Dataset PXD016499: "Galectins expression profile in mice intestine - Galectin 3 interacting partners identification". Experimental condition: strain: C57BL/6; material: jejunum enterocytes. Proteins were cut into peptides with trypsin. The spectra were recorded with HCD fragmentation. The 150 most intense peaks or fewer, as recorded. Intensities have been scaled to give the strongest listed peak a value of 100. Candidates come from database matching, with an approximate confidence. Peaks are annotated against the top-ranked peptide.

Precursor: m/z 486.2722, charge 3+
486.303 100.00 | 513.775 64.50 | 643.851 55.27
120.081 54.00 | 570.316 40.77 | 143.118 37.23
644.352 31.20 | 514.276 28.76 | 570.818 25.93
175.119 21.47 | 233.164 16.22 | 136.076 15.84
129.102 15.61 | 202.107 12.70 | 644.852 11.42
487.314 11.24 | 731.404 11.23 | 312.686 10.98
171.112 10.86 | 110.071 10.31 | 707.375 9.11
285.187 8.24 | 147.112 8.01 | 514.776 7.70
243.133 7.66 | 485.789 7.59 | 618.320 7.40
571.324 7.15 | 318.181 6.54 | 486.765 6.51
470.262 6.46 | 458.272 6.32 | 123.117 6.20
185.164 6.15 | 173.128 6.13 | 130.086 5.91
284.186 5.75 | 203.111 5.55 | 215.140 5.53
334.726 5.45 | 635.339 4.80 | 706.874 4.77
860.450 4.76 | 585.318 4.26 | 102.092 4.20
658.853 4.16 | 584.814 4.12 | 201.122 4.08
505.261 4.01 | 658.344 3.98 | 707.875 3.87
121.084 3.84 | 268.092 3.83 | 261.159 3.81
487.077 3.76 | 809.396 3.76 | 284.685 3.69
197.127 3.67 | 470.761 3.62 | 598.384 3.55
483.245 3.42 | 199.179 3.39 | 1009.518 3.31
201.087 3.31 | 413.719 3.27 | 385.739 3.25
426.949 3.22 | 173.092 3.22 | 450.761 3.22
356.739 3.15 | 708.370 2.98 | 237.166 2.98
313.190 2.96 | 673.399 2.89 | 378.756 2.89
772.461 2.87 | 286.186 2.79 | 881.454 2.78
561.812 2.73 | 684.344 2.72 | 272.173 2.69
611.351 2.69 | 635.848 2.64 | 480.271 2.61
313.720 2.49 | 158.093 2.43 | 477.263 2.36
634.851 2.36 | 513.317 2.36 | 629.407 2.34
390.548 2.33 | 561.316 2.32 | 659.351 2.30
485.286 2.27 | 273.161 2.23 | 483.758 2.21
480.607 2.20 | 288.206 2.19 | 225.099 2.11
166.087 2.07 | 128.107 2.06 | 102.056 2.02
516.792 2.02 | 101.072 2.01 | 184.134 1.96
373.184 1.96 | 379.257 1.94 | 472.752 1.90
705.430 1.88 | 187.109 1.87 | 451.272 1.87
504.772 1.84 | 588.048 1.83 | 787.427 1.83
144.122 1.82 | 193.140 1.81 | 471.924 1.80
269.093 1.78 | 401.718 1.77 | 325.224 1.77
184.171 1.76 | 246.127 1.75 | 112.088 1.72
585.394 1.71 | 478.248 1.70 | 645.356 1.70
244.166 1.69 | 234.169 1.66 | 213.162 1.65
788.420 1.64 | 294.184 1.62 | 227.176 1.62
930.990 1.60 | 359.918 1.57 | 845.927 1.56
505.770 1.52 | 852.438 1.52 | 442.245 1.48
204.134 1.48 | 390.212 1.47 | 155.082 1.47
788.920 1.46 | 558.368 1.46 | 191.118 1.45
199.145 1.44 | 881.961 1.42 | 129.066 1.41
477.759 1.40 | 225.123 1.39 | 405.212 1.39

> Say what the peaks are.
175.119: y1
312.686: y5++
413.719: y7++
470.262: y8++
513.775: y9++
570.316: y10++
643.851: y11++
171.112: b2
318.181: b3
158.093: y1-NH3
809.396: y7-NH3
1009.518: y9-NH3
504.772: y9-H2O++
505.261: y9-NH3++
561.316: y10-H2O++
634.851: y11-H2O++
635.339: y11-NH3++
143.118: a2
480.271: prec-H2O+++
173.128: int(IS-CO)
201.122: int(IS)
233.164: int(LF-CO)
261.159: int(LF)
110.071: immonium H
112.088: immonium R-NH3
120.081: immonium F
121.084: immonium F iso1
144.122: a2 iso1
234.169: int(LF-CO) iso1
313.190: y5++ iso1
470.761: y8++ iso1
480.607: prec-H2O+++ iso1
514.276: y9++ iso1
514.776: y9++ iso2
561.812: y10-H2O++ iso1
570.818: y10++ iso1
571.324: y10++ iso2
644.352: y11++ iso1
644.852: y11++ iso2
645.356: y11++ iso3

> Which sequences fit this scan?
GLFISISDRGHVR
ID confidence: almost certain, 99%
Other candidates: n/a

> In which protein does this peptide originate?
NAD-dependent malic enzyme, mitochondrial (Me2, Q99KE1), residues 132 to 144.

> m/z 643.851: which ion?
That's y11++ at m/z 643.851, in other words the last 11 residues (FISISDRGHVR), charge 2+.